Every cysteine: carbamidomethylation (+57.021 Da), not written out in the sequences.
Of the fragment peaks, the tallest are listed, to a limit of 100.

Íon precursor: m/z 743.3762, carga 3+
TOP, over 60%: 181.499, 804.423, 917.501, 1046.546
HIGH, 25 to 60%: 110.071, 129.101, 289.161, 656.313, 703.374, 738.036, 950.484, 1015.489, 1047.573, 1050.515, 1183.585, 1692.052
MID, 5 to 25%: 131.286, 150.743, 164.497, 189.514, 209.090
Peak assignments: y9 = 1046.546, y8 = 917.501, y7 = 804.423, b12^2 = 656.313, y19^2 = 1050.515, y2 = 289.161, y6 = 703.374, y17^2 = 950.484, imm H = 110.071
Rank 1: KAEAELQSTSHELTATLENR (high)
Modifications: none; Intensity explained: 55%; Backbone bonds with an ion: 7 of 19; Source protein: MAR-binding filament-like protein 1-1 (KIW84_074473, A0A9D4ZZZ5); Protein positions: 615-634; Taxon: Pisum sativum; Precursor neutral mass: 2227.107 Da; Order taken from the database: A2-E3, A4-H11, A15-E18, N19-R20

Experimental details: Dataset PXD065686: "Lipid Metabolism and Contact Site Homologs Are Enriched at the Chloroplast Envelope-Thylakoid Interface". Origin (species): Lathyrus oleraceus. Digested with trypsin. The data come from Orbitrap Eclipse.